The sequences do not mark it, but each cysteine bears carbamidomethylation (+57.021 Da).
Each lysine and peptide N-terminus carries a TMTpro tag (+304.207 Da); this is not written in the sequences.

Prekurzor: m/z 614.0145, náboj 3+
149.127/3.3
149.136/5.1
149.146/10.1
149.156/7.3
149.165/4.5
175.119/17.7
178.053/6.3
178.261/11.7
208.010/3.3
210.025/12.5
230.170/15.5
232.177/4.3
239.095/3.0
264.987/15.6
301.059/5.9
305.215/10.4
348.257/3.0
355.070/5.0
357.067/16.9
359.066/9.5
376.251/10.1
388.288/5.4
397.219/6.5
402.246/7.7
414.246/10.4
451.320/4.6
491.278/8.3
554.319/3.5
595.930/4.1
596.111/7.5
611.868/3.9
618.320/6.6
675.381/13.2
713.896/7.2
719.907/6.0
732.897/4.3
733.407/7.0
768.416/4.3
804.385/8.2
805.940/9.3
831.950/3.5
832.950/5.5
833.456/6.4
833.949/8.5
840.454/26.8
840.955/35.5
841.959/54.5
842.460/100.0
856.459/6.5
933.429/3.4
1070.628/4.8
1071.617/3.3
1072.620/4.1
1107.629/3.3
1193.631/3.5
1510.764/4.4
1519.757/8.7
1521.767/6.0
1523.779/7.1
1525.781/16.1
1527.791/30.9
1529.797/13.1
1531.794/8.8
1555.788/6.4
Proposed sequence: ADLECTKPAAR
Chance of being right: 90%
Mods: only the fixed ones
Elemental formula: C66[13C]14H136N18[15N]4O24S
Calculated mass: 1839.0170 Da
Precursor error: +2.6 ppm
Share of listed intensity explained: 16%
Backbone bonds with an ion: 5 of 10
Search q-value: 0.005
Protein: Complement C3 (C3, P01027)
Location: 657-667
Neutral mass: 1839.022 Da
Fragment ions:
- 175.119: y1
- 675.381: y9^2
- 414.246: y4
- 305.215: tag ion
- 376.251: b1
- 491.278: b2
- 713.896: b7^2
- 733.407: b4
- 397.219: y4-NH3
- 833.456: b10^2
- 732.897: y10^2
- 554.319: y7^2
- 1107.629: y7
- 348.257: a1

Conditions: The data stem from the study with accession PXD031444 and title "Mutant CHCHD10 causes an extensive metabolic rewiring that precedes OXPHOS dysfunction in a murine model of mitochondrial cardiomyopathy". The sample was prepared from Mus musculus. The digest was prepared with trypsin. Instrument = Orbitrap Fusion Lumos; fragmentation = HCD.